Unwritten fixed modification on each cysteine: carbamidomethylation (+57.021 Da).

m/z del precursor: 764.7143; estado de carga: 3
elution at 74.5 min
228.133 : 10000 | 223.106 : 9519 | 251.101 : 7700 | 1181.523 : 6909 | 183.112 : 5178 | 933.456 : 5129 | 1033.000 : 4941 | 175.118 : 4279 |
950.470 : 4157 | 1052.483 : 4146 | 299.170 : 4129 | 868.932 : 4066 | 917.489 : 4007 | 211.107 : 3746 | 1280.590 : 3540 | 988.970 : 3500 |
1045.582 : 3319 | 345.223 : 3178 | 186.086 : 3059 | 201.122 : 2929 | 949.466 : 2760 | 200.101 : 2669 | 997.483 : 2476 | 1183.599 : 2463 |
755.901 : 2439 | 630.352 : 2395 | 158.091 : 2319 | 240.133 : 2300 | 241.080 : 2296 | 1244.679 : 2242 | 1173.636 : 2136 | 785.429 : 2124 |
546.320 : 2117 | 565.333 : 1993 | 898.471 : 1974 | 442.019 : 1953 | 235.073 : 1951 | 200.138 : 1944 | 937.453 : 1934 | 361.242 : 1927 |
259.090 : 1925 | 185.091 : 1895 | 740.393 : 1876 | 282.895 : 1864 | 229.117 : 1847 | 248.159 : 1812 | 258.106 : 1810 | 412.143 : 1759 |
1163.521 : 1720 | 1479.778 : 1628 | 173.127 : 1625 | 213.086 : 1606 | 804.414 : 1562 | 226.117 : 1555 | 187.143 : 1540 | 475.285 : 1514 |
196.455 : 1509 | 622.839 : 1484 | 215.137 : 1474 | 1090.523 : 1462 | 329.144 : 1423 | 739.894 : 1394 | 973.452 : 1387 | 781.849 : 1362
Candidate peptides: {"LNAQEEEYAAQKEEIANTIK": "99%"}
PTMs: none | Monoisotopic mass: 2291.1281 Da | Intensity explained: 36% | Cleavages seen: 13 of 19 | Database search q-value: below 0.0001 | Order not shown by the fragments: L1-N2, Y8-A9, E13-I15, T18-K20
Peak annotations: 200.138: a2, 211.107: b2-NH3, 228.133: b2, 299.170: b3, 329.144: AQE internal, 361.242: y3, 475.285: y4, 546.320: y5, 622.839: y11++, 739.894: y13++, 740.393: y13++ isotope, 804.414: y14++, 868.932: y15++, 917.489: y8, 933.456: y16++, 988.970: y17-NH3++, 997.483: y17++, 1033.000: y18++, 1045.582: y9, 1173.636: y10, 1244.679: y11

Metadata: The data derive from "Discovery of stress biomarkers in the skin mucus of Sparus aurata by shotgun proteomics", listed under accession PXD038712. The sample originates from Sparus aurata. Digestion enzyme: trypsin. MS used: Q Exactive.